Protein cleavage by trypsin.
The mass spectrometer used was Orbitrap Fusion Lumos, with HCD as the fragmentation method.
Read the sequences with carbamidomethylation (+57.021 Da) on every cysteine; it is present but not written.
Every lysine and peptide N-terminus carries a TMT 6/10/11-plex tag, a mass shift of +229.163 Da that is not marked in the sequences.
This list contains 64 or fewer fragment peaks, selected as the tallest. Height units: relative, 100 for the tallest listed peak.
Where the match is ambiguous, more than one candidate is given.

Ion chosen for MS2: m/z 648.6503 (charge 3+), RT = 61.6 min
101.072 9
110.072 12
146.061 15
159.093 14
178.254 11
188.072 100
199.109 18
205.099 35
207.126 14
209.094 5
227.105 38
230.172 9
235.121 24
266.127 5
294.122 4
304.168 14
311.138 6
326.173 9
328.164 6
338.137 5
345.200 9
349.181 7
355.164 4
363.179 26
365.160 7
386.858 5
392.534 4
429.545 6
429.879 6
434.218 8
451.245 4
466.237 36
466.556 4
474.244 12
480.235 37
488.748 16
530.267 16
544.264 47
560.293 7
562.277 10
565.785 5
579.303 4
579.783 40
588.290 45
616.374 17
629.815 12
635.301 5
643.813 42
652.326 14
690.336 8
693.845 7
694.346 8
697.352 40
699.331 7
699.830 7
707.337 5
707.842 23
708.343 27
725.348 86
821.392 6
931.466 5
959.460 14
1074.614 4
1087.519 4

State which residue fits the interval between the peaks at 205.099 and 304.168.
The interval measures 99.069 and matches valine (V), residue mass 99.068.

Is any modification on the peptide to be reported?
Modifications to report: none.

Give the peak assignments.
immonium Q at 101.072, immonium H at 110.072, immonium W at 159.093, PE-CO internal at 199.109, y1 at 205.099, HP-CO internal at 207.126, PE-H2O internal at 209.094, PE internal at 227.105, intact tag at 230.172, HP internal at 235.121, HQ internal at 266.127, y2 at 304.168, PEV internal at 326.173, QAQ internal at 328.164, b1 at 345.200, QPE internal at 355.164, b4++ at 363.179, PHQA internal at 434.218, b2 at 474.244, b6++ at 480.235, y4 at 530.267, b7++ at 544.264, a3 at 560.293, PHQAQ internal at 562.277, b8++ at 579.783, b3 at 588.290, b9-NH3++ at 635.301, b9++ at 643.813, PHQAQQ internal at 690.336, a4 at 697.352, b10-NH3++ at 699.331, b10-NH3++ M+1 at 699.830, b4-H2O at 707.337, b10++ at 707.842, b10++ M+1 at 708.343, b4 at 725.348, a6 at 931.466, b6 at 959.460, b7 at 1087.519

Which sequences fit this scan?
- DENHPHQAQQPEVW, probability 99%

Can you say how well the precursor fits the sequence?
Error +8.5 ppm vs. calculated m/z 648.6448.

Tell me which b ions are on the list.
b1, b2, b3, b4, b6, b7, b8, b9 and b10.

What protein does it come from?
Large ribosomal subunit protein uL13 (rplM, B8FW04), residues 127 to 140.

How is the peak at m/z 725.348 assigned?
m/z 725.348 = b4; the first 4 residues (DENH), charge 1+.